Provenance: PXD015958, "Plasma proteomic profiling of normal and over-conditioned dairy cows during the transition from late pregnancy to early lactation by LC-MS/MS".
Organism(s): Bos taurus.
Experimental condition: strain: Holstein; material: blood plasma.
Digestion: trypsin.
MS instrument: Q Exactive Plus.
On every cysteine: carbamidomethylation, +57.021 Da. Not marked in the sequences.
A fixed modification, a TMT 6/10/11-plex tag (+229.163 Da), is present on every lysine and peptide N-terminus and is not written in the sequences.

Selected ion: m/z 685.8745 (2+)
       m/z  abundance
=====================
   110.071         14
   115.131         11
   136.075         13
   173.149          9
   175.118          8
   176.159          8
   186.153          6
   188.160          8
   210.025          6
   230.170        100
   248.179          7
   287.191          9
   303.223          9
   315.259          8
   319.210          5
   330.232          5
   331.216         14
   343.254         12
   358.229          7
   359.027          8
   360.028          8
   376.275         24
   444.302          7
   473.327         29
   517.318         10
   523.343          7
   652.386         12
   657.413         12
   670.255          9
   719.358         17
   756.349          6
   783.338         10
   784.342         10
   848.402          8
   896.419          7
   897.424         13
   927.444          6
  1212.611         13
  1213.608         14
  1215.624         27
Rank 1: TLCDEFK
ID confidence: near certain, 98%
Precursor error: +2.0 ppm; Intensity explained: 39%; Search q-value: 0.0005; Protein match: Albumin (ALB, P02769); Precursor neutral mass: 1369.734 Da
Fragment annotation: {"230.170": "cleaved tag", "376.275": "y1", "719.358": "b4", "331.216": "b1", "652.386": "y3", "303.223": "a1", "848.402": "b5", "523.343": "y2", "444.302": "b2", "927.444": "y5"}